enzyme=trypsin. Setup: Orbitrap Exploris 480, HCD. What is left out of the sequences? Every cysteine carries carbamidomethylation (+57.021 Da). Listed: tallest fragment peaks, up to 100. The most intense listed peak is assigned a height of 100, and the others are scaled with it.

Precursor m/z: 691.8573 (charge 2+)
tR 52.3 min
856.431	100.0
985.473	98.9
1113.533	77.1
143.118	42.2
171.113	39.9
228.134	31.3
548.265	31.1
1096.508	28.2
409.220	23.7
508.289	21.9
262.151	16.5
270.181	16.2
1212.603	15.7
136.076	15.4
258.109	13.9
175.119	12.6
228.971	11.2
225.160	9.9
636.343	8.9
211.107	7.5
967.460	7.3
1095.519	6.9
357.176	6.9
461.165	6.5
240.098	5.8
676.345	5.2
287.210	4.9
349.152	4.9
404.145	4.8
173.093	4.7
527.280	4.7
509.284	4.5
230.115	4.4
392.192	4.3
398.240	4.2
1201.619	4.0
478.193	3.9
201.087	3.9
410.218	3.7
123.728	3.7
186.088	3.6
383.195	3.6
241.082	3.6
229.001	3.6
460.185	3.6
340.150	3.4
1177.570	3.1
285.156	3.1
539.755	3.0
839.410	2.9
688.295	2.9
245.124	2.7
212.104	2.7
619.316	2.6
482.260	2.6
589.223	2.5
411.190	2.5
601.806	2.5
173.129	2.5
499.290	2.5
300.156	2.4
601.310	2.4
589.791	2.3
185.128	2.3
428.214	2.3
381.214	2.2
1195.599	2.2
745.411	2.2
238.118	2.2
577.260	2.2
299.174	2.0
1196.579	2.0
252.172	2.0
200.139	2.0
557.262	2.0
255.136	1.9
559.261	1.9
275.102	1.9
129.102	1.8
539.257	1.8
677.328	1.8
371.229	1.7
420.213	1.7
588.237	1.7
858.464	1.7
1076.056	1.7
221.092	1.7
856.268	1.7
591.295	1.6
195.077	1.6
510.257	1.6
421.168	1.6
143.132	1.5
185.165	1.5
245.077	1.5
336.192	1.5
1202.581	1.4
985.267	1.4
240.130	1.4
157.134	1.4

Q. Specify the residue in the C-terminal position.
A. That is arginine (R).

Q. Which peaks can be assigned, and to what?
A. 175.119 = y1, 262.151 = y2, 409.220 = y3, 508.289 = y4, 636.343 = y5, 856.431 = y7, 985.473 = y8, 1113.533 = y9, 1212.603 = y10, 171.113 = b2, 270.181 = b3, 398.240 = b4, 527.280 = b5, 245.124 = y2-NH3, 392.192 = y3-NH3, 619.316 = y5-NH3, 676.345 = y6-NH3, 839.410 = y7-NH3, 967.460 = y8-H2O, 1095.519 = y9-H2O, 1096.508 = y9-NH3, 548.265 = y9-H2O++, 252.172 = b3-H2O, 381.214 = b4-NH3, 510.257 = b5-NH3, 143.118 = a2, 499.290 = a5, 186.088 = GQ internal, 200.139 = VQ-CO internal, 221.092 = YG internal, 228.134 = VQ internal, 230.115 = QE-CO internal, 240.098 = QE-H2O internal, 258.109 = QE internal, 285.156 = GQV internal, 349.152 = YGQ internal, 357.176 = VQE internal, 478.193 = QEYG internal, 136.076 = Y immonium

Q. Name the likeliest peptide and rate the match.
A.
1. GLVQEYGQVFSR [secure, 99%]